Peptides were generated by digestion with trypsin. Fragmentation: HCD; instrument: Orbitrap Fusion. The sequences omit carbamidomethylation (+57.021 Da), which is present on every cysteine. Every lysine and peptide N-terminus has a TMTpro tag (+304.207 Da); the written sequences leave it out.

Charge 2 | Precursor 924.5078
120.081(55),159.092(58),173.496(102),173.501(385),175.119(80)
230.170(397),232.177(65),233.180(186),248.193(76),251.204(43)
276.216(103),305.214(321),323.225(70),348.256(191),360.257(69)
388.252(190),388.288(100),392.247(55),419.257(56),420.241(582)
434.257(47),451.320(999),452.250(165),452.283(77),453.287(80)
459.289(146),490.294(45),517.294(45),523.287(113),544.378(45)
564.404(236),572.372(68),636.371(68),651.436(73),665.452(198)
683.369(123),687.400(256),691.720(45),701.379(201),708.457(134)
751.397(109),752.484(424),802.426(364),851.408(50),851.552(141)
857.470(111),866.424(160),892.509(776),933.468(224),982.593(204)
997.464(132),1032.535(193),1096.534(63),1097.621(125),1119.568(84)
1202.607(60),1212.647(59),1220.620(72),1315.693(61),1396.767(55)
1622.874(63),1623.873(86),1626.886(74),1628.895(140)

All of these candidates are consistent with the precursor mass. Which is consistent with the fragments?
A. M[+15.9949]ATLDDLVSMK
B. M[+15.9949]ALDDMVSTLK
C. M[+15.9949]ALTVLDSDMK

Best fit: B
Matching the b and y ions to the spectrum gives 4 for A, 16 for B and 6 for C.

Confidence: 99%
What each peak is:
451.320  y1
564.404  y2
665.452  y3
752.484  y4
851.552  y5
982.593  y6
1097.621  y7
1212.647  y8
1396.767  y10
452.250  b1
523.287  b2
636.371  b3
751.397  b4
866.424  b5
997.464  b6
1096.534  b7
459.289  b2-CH4SO
572.372  b3-CH4SO
687.400  b4-CH4SO
802.426  b5-CH4SO
933.468  b6-CH4SO
1032.535  b7-CH4SO
1119.568  b8-CH4SO
1220.620  b9-CH4SO
892.509  precursor-CH4SO^2
305.214  whole tag